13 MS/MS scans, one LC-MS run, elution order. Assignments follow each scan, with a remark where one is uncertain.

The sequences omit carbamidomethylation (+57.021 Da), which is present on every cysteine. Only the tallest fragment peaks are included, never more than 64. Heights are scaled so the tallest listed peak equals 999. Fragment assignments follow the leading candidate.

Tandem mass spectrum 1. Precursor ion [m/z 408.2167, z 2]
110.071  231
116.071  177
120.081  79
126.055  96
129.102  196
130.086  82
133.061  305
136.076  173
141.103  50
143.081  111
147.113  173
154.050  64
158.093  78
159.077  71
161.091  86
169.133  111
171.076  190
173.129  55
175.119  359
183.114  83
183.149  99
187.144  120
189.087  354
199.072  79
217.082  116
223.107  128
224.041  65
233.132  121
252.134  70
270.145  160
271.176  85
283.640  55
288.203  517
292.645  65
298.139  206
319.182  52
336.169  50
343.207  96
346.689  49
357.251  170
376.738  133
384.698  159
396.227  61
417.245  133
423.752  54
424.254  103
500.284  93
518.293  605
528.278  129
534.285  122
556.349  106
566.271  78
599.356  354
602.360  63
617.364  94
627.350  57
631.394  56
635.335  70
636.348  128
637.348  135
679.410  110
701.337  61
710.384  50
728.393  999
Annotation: 158.093 -> y1-NH3; 171.076 -> a2; 175.119 -> y1; 199.072 -> b2; 270.145 -> a3; 271.176 -> y2-NH3; 288.203 -> y2; 298.139 -> b3; 417.245 -> y3; 500.284 -> y4-H2O; 518.293 -> y4; 599.356 -> y5-H2O; 617.364 -> y5; 710.384 -> y6-H2O; 728.393 -> y6
Sequence: SE[Dehydrated]VTELR (confidence 30%); SEVT[Dehydrated]ELR (confidence 20%)

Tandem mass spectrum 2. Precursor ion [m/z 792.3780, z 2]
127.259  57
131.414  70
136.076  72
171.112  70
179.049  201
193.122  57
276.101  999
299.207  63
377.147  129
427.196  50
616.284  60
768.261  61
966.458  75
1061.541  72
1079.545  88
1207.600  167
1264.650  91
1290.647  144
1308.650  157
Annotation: 171.112 -> b2; 179.049 -> y1; 276.101 -> y2; 377.147 -> y3; 966.458 -> b10; 1061.541 -> b11-H2O; 1079.545 -> b11; 1207.600 -> b12; 1290.647 -> b13-H2O; 1308.650 -> b13
Sequence: VAGVETQHGSIQTPC (confidence 90%)

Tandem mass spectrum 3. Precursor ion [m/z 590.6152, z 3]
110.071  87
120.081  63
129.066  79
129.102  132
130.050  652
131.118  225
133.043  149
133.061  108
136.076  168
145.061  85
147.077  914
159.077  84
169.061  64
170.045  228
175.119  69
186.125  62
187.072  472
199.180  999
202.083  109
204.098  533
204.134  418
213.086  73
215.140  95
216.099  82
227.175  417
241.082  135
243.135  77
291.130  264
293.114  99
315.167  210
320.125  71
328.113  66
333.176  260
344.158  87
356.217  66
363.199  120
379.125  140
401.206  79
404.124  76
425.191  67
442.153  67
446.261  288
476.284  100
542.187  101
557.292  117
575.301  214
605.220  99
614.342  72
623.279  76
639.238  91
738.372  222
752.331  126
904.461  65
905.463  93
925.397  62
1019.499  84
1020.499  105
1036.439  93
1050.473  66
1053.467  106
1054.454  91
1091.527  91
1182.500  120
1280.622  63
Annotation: 110.071 -> immonium H; 129.066 -> y1-H2O; 130.050 -> y1-NH3; 145.061 -> SG internal; 147.077 -> y1; 159.077 -> AS internal; 187.072 -> y2-NH3; 199.180 -> a2; 204.098 -> y2; 215.140 -> LE-CO internal; 216.099 -> SQ internal; 227.175 -> b2; 243.135 -> LE internal; 291.130 -> y3; 344.158 -> y4-H2O; 356.217 -> b3; 1280.622 -> b12
Sequence: LLEGEDAHLSSQQASGQ (confidence 90%)

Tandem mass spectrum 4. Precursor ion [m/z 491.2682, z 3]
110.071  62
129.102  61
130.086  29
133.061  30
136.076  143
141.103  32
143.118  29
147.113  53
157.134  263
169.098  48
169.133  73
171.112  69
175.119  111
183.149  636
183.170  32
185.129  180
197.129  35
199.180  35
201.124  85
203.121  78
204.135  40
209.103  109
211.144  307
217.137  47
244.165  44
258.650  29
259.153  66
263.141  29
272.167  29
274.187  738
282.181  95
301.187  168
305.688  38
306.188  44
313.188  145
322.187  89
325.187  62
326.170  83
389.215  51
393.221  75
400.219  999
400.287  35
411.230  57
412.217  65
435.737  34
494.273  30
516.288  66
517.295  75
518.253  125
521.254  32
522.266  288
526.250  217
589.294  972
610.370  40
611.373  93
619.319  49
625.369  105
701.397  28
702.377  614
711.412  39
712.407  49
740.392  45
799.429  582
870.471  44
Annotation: 110.071 -> immonium H; 129.102 -> y1-H2O; 130.086 -> y1-NH3; 147.113 -> y1; 204.135 -> y2; 209.103 -> b2; 301.187 -> y3; 313.188 -> y6^2+; 322.187 -> b3; 393.221 -> b4; 412.217 -> y4-NH3; 494.273 -> a5; 522.266 -> b5; 619.319 -> b6; 625.369 -> y6; 740.392 -> y7
Sequence: AHLAEPLDPVQPGK (confidence 90%)

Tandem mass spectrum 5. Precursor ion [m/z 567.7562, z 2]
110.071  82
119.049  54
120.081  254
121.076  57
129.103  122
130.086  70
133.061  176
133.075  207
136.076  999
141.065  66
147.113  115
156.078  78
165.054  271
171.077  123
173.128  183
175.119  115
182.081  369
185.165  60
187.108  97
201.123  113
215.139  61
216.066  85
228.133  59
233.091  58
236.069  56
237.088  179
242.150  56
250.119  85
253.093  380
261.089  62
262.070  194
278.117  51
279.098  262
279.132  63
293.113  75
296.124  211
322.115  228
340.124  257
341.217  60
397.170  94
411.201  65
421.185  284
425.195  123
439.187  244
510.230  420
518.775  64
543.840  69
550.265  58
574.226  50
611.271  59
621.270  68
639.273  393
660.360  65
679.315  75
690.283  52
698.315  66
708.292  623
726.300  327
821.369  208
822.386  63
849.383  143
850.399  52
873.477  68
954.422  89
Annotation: 110.071 -> immonium H; 136.076 -> immonium Y; 173.128 -> SL-CO internal; 182.081 -> y1; 187.108 -> SV internal; 201.123 -> SL internal; 228.133 -> LN internal; 253.093 -> b2; 279.098 -> y2-NH3; 296.124 -> y2; 322.115 -> b3-H2O; 340.124 -> b3; 421.185 -> b4-H2O; 510.230 -> b5; 639.273 -> b6; 708.292 -> b7-H2O; 726.300 -> b7
Sequence: DHSVAESLNY (confidence 99%)

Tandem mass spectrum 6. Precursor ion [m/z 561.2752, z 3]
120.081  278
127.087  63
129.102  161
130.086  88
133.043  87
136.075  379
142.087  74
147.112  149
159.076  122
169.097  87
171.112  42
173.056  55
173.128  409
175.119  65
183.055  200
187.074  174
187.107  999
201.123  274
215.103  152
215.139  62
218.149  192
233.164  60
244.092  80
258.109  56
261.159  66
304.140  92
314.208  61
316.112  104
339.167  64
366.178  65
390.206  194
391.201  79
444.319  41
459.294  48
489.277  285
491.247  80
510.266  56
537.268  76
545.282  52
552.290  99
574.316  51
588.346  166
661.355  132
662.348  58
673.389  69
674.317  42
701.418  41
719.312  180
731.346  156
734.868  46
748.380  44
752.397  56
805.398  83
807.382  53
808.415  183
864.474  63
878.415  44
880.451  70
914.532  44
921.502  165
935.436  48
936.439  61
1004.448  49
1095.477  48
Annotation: 129.102 -> y1-H2O; 130.086 -> y1-NH3; 136.075 -> immonium Y; 147.112 -> y1; 187.107 -> a2; 201.123 -> y2-NH3; 215.103 -> b2; 218.149 -> y2; 244.092 -> DGA internal; 459.294 -> y4; 574.316 -> y5; 673.389 -> y6
Sequence: DVDGAYMTK[Formyl]VDLQAK (confidence 35%)

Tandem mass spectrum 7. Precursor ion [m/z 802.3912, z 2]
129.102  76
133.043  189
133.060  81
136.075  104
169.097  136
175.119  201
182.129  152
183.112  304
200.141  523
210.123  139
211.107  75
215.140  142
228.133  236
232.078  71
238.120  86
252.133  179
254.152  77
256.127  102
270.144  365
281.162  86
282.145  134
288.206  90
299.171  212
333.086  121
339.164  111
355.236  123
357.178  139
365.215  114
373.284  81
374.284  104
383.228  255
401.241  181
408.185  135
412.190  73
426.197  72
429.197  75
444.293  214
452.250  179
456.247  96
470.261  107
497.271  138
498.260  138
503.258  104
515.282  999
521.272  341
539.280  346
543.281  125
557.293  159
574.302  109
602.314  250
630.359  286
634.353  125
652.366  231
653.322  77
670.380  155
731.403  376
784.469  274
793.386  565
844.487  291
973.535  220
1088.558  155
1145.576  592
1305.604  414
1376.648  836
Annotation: 133.043 -> immonium C(cam); 175.119 -> y1; 200.141 -> a2; 210.123 -> b2-H2O; 211.107 -> b2-NH3; 215.140 -> LT internal; 228.133 -> b2; 281.162 -> b3-H2O; 282.145 -> b3-NH3; 288.206 -> y2; 299.171 -> b3; 333.086 -> CGD internal; 444.293 -> y4; 630.359 -> y6; 731.403 -> y7; 793.386 -> precursor-H2O^2+; 844.487 -> y8; 973.535 -> y9; 1088.558 -> y10; 1145.576 -> y11; 1305.604 -> y12; 1376.648 -> y13
Sequence: QVACGDELTGEGVIR (confidence 99%)

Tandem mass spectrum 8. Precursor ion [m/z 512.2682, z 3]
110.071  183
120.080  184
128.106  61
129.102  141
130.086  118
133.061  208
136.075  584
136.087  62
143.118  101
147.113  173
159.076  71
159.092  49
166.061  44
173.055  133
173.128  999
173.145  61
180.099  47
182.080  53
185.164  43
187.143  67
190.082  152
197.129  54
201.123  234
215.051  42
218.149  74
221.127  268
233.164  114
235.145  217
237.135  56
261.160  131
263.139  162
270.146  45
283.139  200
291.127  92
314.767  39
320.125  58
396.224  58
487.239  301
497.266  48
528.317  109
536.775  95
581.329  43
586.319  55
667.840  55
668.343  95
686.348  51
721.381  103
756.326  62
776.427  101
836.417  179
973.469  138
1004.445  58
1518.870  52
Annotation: 110.071 -> immonium H; 120.080 -> immonium F; 129.102 -> y1-H2O; 130.086 -> y1-NH3; 136.075 -> immonium Y; 147.113 -> y1; 173.055 -> DG internal; 173.128 -> a2; 201.123 -> b2; 218.149 -> y2; 235.145 -> VY-CO internal; 237.135 -> VH internal; 263.139 -> VY internal; 320.125 -> DGF internal; 487.239 -> y9^2+; 536.775 -> y10^2+; 667.840 -> y12^2+; 721.381 -> y7; 836.417 -> y8; 973.469 -> y9
Sequence: TVYVVHDGFEGLAK (confidence 99%)

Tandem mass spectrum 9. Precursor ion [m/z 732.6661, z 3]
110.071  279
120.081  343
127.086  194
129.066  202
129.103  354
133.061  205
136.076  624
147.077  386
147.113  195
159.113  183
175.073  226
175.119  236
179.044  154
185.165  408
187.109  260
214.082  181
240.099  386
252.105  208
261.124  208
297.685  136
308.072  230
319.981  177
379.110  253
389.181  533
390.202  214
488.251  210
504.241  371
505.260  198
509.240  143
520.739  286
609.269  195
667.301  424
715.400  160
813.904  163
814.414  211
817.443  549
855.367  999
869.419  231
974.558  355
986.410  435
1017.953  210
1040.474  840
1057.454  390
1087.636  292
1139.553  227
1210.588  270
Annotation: 110.071 -> immonium H; 120.081 -> immonium F; 129.103 -> y1-H2O; 136.076 -> immonium Y; 147.113 -> y1; 185.165 -> a2; 390.202 -> y3; 504.241 -> y4; 520.739 -> b10^2+; 667.301 -> y5; 855.367 -> y7; 869.419 -> b7; 986.410 -> y8; 1040.474 -> b10; 1057.454 -> y9; 1139.553 -> b11; 1210.588 -> b12
Sequence: LVHNFEEGGGVAMGMYNQDK (confidence 90%)

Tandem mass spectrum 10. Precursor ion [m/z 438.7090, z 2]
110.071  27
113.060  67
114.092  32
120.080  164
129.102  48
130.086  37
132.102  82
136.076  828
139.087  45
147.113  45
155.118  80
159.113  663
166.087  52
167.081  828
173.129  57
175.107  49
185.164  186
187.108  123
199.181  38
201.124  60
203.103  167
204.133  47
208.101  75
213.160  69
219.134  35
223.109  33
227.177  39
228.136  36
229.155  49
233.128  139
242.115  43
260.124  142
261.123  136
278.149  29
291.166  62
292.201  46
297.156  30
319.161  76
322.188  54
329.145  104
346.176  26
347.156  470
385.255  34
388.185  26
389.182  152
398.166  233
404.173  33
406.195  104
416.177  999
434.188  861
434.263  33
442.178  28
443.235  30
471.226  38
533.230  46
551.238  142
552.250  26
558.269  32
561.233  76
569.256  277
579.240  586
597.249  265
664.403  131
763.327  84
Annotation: 129.102 -> y1-H2O; 130.086 -> y1-NH3; 147.113 -> y1; 187.108 -> y2-NH3; 199.181 -> a2; 204.133 -> y2; 227.177 -> b2; 319.161 -> y3; 388.185 -> y4-H2O; 406.195 -> y4; 443.235 -> a4; 471.226 -> b4; 558.269 -> b5; 763.327 -> y7
Sequence: ILD[Dehydrated]M[Oxidation]SDGK (confidence 40%)

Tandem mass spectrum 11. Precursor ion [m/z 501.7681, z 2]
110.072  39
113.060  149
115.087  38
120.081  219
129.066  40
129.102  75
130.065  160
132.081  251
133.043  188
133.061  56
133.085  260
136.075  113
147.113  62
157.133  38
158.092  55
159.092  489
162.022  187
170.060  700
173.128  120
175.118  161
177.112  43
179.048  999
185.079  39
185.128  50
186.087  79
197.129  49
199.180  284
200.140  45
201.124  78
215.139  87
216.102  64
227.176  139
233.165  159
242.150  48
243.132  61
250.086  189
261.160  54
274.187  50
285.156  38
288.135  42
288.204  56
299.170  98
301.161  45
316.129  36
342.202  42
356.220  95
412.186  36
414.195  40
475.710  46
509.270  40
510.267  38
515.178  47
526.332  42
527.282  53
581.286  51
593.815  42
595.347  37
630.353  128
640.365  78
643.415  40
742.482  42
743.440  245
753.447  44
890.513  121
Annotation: 133.043 -> immonium C(cam); 179.048 -> y1; 199.180 -> a2; 227.176 -> b2; 250.086 -> y2; 285.156 -> VAN internal; 299.170 -> ANL internal; 342.202 -> IEV internal; 356.220 -> b3; 414.195 -> EVAN internal; 640.365 -> b6; 753.447 -> b7
Sequence: LIEVANLAC (confidence 99%)

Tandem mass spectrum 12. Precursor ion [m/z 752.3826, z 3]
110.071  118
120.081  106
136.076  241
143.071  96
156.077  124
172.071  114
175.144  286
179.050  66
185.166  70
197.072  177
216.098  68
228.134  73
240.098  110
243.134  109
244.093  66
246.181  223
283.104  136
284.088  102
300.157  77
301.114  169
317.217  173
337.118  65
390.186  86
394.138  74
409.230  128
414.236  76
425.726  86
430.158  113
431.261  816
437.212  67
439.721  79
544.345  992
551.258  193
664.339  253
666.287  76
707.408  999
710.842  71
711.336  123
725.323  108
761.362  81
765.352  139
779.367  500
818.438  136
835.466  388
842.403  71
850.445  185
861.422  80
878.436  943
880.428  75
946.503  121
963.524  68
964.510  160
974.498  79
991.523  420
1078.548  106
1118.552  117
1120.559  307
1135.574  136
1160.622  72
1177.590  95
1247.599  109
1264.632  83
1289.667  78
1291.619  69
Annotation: 120.081 -> immonium F; 246.181 -> y2; 946.503 -> y8-NH3; 963.524 -> y8; 1078.548 -> y9; 1118.552 -> y10-NH3; 1120.559 -> b10; 1135.574 -> y10; 1177.590 -> b11
Sequence: VFLTDASWSIGDDNFNKVVK (confidence 60%)

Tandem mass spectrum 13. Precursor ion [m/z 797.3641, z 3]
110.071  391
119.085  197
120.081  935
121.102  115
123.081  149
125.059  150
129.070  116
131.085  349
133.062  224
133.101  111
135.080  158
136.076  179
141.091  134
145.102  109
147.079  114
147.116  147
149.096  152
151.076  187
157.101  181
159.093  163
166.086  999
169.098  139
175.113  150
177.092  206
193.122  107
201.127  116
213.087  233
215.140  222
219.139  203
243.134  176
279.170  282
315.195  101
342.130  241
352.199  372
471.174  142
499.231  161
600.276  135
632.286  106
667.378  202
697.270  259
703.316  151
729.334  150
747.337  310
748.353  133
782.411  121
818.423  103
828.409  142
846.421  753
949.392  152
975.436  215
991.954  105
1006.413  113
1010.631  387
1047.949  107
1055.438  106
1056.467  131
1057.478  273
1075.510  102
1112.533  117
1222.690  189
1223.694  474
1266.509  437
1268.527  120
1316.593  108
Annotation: 110.071 -> immonium H; 120.081 -> immonium F; 166.086 -> y1; 213.087 -> PD internal; 215.140 -> b2; 243.134 -> EL internal; 279.170 -> y2; 342.130 -> PDE internal; 352.199 -> b3; 471.174 -> PDEE internal; 499.231 -> b4; 600.276 -> b5; 729.334 -> b6-H2O; 747.337 -> b6; 818.423 -> a7; 828.409 -> b7-H2O; 846.421 -> b7; 975.436 -> y9; 991.954 -> b18^2+; 1047.949 -> b19-NH3^2+; 1056.467 -> b19^2+; 1057.478 -> y10-NH3; 1316.593 -> b11
Sequence: TIHM[Oxidation]TFVPDEEVGGHQGMELF (confidence 99%)

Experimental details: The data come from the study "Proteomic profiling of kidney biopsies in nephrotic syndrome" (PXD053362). The sample material stems from Homo sapiens. FFPE biopsy sections laser-microdissected (glomeruli, tubulointerstitium); SDS lysis with ultrasonication, S-Trap trypsin digestion, Oligo R3 desalting; nanoLC on CSH C18 column with UltiMate 3000 coupled to Orbitrap Exploris 480, label-free DDA, MaxQuant. Sample details: material: laser-microdissected kidney biopsy tissue (FFPE); clinical group: idiopathic nephrotic syndrome. enzyme=trypsin. Mass spectrometer: Orbitrap Exploris 480. Fragmentation method: HCD.